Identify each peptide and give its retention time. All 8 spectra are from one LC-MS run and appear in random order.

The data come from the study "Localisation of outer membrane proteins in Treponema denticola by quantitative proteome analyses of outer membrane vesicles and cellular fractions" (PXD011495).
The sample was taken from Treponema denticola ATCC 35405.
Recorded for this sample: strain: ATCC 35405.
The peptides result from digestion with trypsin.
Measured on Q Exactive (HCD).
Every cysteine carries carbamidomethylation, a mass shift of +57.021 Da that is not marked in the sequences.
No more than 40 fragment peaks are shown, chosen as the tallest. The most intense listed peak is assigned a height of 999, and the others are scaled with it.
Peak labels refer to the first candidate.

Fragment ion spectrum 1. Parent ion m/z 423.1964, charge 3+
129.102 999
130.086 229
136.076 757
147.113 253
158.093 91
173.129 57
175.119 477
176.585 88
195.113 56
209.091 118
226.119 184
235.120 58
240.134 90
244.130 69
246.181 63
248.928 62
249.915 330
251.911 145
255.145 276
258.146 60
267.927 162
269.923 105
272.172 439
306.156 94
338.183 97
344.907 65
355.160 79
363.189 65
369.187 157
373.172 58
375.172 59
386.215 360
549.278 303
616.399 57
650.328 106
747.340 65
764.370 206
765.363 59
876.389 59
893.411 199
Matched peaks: {"175.119": "y(1)", "272.172": "y(2)", "386.215": "y(3)", "549.278": "y(4)", "650.328": "y(5)", "764.370": "y(6)", "893.411": "y(7)", "375.172": "b(3)", "158.093": "y(1)-NH3", "255.145": "y(2)-NH3", "369.187": "y(3)-NH3", "747.340": "y(6)-NH3", "876.389": "y(7)-NH3", "240.134": "internal-KE-H2O", "244.130": "internal-DK", "258.146": "internal-KE", "355.160": "internal-DKE-H2O", "373.172": "internal-DKE", "136.076": "imm(Y)"}
Possible sequences:
- MDKENTYNPR	firm
tR = 21.9 min

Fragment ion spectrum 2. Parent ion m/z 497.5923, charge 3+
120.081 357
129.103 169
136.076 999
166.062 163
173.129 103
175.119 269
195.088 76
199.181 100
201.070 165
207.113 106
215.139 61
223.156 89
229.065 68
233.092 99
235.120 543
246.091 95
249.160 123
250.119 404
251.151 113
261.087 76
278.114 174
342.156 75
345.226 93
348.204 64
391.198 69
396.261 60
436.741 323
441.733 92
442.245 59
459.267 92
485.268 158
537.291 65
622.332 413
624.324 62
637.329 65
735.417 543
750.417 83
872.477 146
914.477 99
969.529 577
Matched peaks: {"175.119": "y(1)", "345.226": "y(3)", "459.267": "y(4)", "622.332": "y(5)", "735.417": "y(6)", "872.477": "y(7)", "436.741": "y(7)++", "969.529": "y(8)", "485.268": "y(8)++", "246.091": "b(2)", "442.245": "y(4)-NH3", "229.065": "b(2)-NH3", "223.156": "internal-HL-CO", "235.120": "internal-PH", "250.119": "internal-NY-CO", "251.151": "internal-HL", "278.114": "internal-NY", "348.204": "internal-IPH", "391.198": "internal-NYI", "136.076": "imm(Y)"}
Possible sequences:
- MNYIPHLYNGLR	firm
tR = 63.5 min

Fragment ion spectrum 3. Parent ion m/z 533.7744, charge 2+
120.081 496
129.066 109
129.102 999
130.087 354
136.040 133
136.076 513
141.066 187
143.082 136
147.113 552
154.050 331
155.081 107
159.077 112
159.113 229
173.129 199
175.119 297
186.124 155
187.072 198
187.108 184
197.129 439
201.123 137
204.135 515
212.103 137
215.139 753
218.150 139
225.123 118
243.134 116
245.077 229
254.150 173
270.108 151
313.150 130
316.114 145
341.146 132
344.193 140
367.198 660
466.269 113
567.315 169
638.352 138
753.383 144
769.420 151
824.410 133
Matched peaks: {"147.113": "y(1)", "204.135": "y(2)", "367.198": "y(3)", "466.269": "y(4)", "567.315": "y(5)", "638.352": "y(6)", "753.383": "y(7)", "824.410": "y(8)", "243.134": "b(2)", "129.102": "y(1)-H2O", "130.087": "y(1)-NH3", "186.124": "y(2)-H2O", "187.108": "y(2)-NH3", "225.123": "b(2)-H2O", "215.139": "a(2)", "159.077": "internal-AD-CO", "173.129": "internal-TV-CO", "187.072": "internal-AD", "201.123": "internal-TV", "136.076": "imm(Y)"}
Possible sequences:
- ELADATVYGK	firm
tR = 40.1 min

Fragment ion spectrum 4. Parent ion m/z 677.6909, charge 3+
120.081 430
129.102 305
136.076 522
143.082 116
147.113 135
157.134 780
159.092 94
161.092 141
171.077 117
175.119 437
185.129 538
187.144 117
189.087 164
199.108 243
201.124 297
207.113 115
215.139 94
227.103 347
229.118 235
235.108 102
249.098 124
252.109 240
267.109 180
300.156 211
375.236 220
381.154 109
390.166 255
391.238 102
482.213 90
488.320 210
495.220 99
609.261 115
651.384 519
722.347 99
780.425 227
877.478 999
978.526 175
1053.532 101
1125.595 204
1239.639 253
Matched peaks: {"175.119": "y(1)", "375.236": "y(3)", "488.320": "y(4)", "651.384": "y(5)", "780.425": "y(6)", "877.478": "y(7)", "978.526": "y(8)", "1125.595": "y(9)", "1239.639": "y(10)", "185.129": "b(2)", "1053.532": "b(9)", "157.134": "a(2)", "187.144": "internal-IT-CO", "199.108": "internal-TP", "201.124": "internal-TV", "215.139": "internal-IT", "227.103": "internal-PE", "229.118": "internal-ID", "249.098": "internal-EH-H2O", "252.109": "internal-HN", "267.109": "internal-EH", "300.156": "internal-AID", "381.154": "internal-EHN", "390.166": "internal-PEY", "495.220": "internal-DIEH", "120.081": "imm(F)", "136.076": "imm(Y)"}
Possible sequences:
- LAIDIEHNFTPEYITVR	firm
tR = 75.9 min

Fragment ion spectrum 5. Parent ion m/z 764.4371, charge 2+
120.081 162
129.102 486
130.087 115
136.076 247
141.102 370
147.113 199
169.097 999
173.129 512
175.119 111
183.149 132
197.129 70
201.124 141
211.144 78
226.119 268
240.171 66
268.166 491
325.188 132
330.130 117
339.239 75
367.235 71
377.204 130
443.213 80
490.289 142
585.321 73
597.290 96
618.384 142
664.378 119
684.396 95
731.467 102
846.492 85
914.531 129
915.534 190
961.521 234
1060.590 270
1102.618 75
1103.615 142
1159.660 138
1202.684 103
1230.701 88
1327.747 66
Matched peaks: {"147.113": "y(1)", "377.204": "y(3)", "490.289": "y(4)", "618.384": "y(5)", "731.467": "y(6)", "846.492": "y(7)", "961.521": "y(8)", "1060.590": "y(9)", "1159.660": "y(10)", "1230.701": "y(11)", "1327.747": "y(12)", "664.378": "y(12)++", "201.124": "b(2)", "129.102": "y(1)-H2O", "130.087": "y(1)-NH3", "173.129": "a(2)", "268.166": "internal-PAV", "330.130": "internal-VDD", "367.235": "internal-PAVV", "443.213": "internal-VDDI", "597.290": "internal-PAVVDD"}
Possible sequences:
- SLPAVVDDIKITEK	firm
tR = 65.8 min

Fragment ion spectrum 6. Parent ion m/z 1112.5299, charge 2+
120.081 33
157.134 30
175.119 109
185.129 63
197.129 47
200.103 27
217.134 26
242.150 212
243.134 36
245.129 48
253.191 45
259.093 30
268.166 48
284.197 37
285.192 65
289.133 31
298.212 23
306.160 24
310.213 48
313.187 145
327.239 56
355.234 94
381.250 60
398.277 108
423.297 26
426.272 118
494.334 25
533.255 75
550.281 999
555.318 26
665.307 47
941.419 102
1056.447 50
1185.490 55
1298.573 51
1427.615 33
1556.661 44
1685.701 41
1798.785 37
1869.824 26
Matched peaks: {"175.119": "y(1)", "306.160": "y(2)", "550.281": "y(4)", "665.307": "y(5)", "941.419": "y(7)", "1056.447": "y(8)", "1185.490": "y(9)", "1298.573": "y(10)", "1427.615": "y(11)", "1556.661": "y(12)", "1685.701": "y(13)", "1798.785": "y(14)", "1869.824": "y(15)", "242.150": "b(3)", "355.234": "b(4)", "426.272": "b(5)", "289.133": "y(2)-NH3", "533.255": "y(4)-NH3", "327.239": "a(4)", "398.277": "a(5)", "157.134": "internal-LA-CO", "185.129": "internal-LA", "217.134": "internal-PF-CO", "243.134": "internal-LE", "245.129": "internal-PF", "259.093": "internal-EE", "284.197": "internal-GLL", "298.212": "internal-LLA", "120.081": "imm(F)"}
Possible sequences:
- AGLLALEEEIEDFEDPFMR	firm
tR = 82.7 min

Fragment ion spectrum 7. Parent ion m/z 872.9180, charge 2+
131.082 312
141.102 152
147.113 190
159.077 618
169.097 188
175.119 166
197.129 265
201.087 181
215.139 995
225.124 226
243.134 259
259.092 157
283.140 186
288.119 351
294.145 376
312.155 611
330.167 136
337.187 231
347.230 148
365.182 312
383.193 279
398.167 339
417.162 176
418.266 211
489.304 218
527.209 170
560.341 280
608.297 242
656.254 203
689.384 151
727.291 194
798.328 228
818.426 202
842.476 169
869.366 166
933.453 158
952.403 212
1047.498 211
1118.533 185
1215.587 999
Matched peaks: {"147.113": "y(1)", "347.230": "y(3)", "418.266": "y(4)", "489.304": "y(5)", "560.341": "y(6)", "689.384": "y(7)", "818.426": "y(8)", "933.453": "y(9)", "1047.498": "y(10)", "1118.533": "y(11)", "1215.587": "y(12)", "608.297": "y(12)++", "243.134": "b(2)", "330.167": "b(3)", "225.124": "b(2)-H2O", "312.155": "b(3)-H2O", "383.193": "b(4)-H2O", "215.139": "a(2)", "131.082": "internal-SA-CO", "141.102": "internal-PA-CO", "159.077": "internal-SA", "169.097": "internal-PA", "201.087": "internal-AE", "259.092": "internal-EE", "283.140": "internal-PAN", "288.119": "internal-SAE", "398.167": "internal-PAND", "527.209": "internal-PANDE", "656.254": "internal-PANDEE"}
Possible sequences:
- EISAEPANDEEAAATVK	firm
tR = 42.4 min

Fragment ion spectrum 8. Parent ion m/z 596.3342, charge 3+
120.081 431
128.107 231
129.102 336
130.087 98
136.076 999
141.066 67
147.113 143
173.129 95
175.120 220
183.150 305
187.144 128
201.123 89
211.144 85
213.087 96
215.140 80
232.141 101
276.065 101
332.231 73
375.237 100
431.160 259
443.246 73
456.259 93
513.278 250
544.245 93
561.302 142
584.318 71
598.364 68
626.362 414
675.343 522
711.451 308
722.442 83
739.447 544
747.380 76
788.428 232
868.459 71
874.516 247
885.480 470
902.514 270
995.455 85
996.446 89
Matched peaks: {"175.120": "y(1)", "375.237": "y(3)", "561.302": "y(5)", "675.343": "y(6)", "788.428": "y(7)", "885.480": "y(8)", "443.246": "y(8)++", "513.278": "b(4)", "626.362": "b(5)", "739.447": "b(6)", "902.514": "b(7)", "868.459": "y(8)-NH3", "711.451": "a(6)", "874.516": "a(7)", "173.129": "internal-TV-CO", "183.150": "internal-PL-CO", "201.123": "internal-TV", "211.144": "internal-PL", "136.076": "imm(Y)"}
Possible sequences:
- NRLELLYPLNGETVR	firm
tR = 70.6 min